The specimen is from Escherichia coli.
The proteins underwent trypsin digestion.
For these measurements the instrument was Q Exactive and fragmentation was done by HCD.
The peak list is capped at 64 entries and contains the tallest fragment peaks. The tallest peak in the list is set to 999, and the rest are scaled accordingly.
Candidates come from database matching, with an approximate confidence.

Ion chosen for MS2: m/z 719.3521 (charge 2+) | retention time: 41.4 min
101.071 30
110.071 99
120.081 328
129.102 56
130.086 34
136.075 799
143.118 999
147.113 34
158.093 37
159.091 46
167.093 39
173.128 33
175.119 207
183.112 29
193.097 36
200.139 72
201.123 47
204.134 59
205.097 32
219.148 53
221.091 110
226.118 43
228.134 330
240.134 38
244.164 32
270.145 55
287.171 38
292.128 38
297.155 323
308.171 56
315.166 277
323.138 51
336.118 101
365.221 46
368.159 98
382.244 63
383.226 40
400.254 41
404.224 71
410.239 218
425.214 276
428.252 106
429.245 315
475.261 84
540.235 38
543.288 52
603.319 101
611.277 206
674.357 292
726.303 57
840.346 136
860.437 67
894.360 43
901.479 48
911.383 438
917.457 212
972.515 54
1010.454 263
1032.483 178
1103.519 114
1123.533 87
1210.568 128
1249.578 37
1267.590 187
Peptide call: [Carbamidomethyl]-IGSLVANDADSYR
Match confidence: 0.80
Peak assignments: 143.12 a1 | 136.08 imm(Y) | 911.38 y8 | 228.13 b2 | 297.16 b3-H2O | 315.17 b3 | 425.21 y3 | 1010.45 y9 | 410.24 b4-H2O | 175.12 y1 | 611.28 y5 | 1267.59 y12 | 840.35 y7 | 1210.57 y11 | 428.25 b4 | 1123.53 y10 | 200.14 a2 | 726.30 y6 | 201.12 int SL | 894.36 y8-NH3 | 400.25 a4 | 540.24 y4 | 287.17 a3 | 1249.58 y12-H2O | 158.09 y1-NH3 | 173.13 int SL-CO | 183.11 int SL-H2O